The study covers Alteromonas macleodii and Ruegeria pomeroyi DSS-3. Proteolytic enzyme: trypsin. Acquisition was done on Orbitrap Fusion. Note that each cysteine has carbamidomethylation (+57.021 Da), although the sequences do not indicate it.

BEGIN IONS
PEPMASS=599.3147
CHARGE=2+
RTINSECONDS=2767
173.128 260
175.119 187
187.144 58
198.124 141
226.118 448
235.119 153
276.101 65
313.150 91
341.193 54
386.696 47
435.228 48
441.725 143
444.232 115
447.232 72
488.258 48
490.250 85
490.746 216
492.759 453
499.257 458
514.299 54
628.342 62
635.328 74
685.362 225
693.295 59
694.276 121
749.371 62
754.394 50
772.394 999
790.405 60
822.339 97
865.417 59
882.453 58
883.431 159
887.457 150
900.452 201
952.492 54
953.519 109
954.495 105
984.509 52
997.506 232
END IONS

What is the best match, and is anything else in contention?
SIPQSGGGPIER
Conf.: near certain

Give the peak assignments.
173.128: a2
175.119: y1
198.124: int PQ-CO
226.118: int PQ
313.150: int PQS
441.725: y9-H2O^2+
490.250: y10-H2O^2+
490.746: y10-NH3^2+
499.257: y10^2+
514.299: y4
628.342: y6
685.362: y7
772.394: y8
883.431: y9-NH3
900.452: y9
997.506: y10

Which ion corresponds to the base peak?
What appears at m/z 772.394 is y8, namely the last 8 residues (SGGGPIER), charge 1+.